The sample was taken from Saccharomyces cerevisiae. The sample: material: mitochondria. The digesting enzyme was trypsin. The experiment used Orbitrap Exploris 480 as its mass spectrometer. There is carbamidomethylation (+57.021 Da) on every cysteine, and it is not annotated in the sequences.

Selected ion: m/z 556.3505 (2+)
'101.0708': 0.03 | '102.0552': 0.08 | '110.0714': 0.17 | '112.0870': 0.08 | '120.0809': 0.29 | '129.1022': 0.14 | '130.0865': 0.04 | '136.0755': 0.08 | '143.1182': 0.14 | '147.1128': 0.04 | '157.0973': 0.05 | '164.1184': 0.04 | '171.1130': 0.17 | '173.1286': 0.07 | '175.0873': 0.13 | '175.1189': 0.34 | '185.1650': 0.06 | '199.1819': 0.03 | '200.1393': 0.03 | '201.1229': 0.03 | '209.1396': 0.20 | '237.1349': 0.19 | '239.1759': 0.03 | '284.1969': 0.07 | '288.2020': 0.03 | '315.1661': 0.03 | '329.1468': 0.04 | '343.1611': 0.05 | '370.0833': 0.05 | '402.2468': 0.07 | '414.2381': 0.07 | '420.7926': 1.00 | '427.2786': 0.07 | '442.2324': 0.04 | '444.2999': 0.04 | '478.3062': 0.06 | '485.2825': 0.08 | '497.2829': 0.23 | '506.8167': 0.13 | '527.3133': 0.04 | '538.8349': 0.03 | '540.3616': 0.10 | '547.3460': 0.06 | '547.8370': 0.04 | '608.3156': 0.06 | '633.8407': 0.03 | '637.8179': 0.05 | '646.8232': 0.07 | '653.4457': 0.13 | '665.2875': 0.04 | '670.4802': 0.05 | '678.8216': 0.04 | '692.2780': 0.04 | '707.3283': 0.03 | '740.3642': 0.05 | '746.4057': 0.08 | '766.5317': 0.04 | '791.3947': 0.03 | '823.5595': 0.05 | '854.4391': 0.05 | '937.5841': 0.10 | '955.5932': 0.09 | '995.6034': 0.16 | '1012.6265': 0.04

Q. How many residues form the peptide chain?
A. 10 amino acid residues.

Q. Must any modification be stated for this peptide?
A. No modification to report.

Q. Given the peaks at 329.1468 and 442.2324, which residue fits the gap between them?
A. Peak-to-peak difference 113.0856; matches leucine or isoleucine (L/I), residue mass 113.0841.

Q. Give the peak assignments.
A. 175.1189 = y(1), 444.2999 = y(3), 420.7926 = y(7)²⁺, 478.3062 = y(8)²⁺, 1012.6265 = y(9), 506.8167 = y(9)²⁺, 157.0973 = b(2), 329.1468 = b(4), 442.2324 = b(5), 937.5841 = b(9), 427.2786 = y(3)-NH3, 540.3616 = y(4)-NH3, 653.4457 = y(5)-NH3, 766.5317 = y(6)-NH3, 823.5595 = y(7)-NH3, 995.6034 = y(9)-NH3, 129.1022 = a(2), 414.2381 = a(5), 547.3460 = p-H2O²⁺, 547.8370 = p-NH3²⁺, 143.1182 = internal GL-CO, 171.1130 = internal GL, 284.1969 = internal GLL, 343.1611 = internal GDGL, 112.0870 = imm R-NH3

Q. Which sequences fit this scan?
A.
* VGDGLLLIRR, very strong, 99%

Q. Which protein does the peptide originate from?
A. Prohibitin-1 (PHB1, P40961), residues 233 to 242.

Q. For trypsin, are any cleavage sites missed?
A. Yes; the enzyme missed 1, after R9.

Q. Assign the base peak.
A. The ion at m/z 420.7926 is y(7)²⁺, corresponding to the last 7 residues (GLLLIRR), charge 2+.